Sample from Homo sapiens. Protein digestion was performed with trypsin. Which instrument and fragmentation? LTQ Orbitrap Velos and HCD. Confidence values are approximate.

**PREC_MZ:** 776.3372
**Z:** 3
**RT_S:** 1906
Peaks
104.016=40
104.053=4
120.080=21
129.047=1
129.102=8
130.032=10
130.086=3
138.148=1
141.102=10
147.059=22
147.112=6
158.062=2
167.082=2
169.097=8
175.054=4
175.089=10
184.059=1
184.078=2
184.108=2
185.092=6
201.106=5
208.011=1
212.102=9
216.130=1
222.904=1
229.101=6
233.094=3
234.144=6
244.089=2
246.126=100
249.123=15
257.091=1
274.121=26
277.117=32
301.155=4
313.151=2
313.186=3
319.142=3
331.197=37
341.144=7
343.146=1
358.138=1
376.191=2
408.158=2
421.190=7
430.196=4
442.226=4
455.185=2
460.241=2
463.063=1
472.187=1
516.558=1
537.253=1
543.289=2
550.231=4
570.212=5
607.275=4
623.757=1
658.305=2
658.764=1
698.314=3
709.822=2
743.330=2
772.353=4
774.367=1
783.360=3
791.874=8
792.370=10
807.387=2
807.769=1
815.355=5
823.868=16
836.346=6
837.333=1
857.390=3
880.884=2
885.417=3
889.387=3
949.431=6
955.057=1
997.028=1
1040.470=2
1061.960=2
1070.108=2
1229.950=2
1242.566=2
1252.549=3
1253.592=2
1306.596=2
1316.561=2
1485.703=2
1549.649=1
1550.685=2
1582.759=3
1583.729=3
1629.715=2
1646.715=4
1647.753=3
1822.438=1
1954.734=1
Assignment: C(+71.04)VFEMPNENDKLNDM(+15.99)EPSK
Estimated confidence: fair, 75%
Lower-ranked matches: none in contention
Precursor neutral mass: 2325.990 Da
Annotation:
m/z 147.112: y_1 +K
m/z 234.144: y_2 +S
m/z 331.197: y_3 +P
m/z 460.241: y_4 +E
m/z 607.275: y_5 +M(+15.99)
m/z 836.346: y_7 +ND
m/z 949.431: y_8 +L
m/z 1306.596: y_11 +NDK
m/z 1646.715: y_14 +PNE
m/z 823.868: y_14++
m/z 889.387: y_15++ +M
m/z 274.121: b_2 +C(+71.04)V
m/z 421.190: b_3 +F
m/z 550.231: b_4 +E
m/z 129.102: y_1-H2O
m/z 130.086: y_1-NH3
m/z 216.130: y_2-H2O
m/z 313.186: y_3-H2O
m/z 442.226: y_4-H2O
m/z 658.305: y_6-CH4SO
m/z 1629.715: y_14-NH3
m/z 791.874: y_14-CH4SO++
m/z 815.355: y_14-NH3++
m/z 857.390: y_15-CH4SO++
m/z 880.884: y_15-NH3++
m/z 147.059: a_1
m/z 246.126: a_2
m/z 167.082: int. PS-H2O
m/z 184.108: int. PN-CO
m/z 185.092: int. PS
m/z 201.106: int. MP-CO
m/z 212.102: int. PN
m/z 229.101: int. MP
m/z 249.123: int. FE-CO
m/z 277.117: int. FE
m/z 341.144: int. PNE
m/z 408.158: int. FEM
m/z 455.185: int. PNEN
m/z 472.187: int. EMPN
m/z 570.212: int. PNEND
m/z 104.053: Imm-M
m/z 120.080: Imm-F
m/z 792.370: y_14-CH4SO++ M+1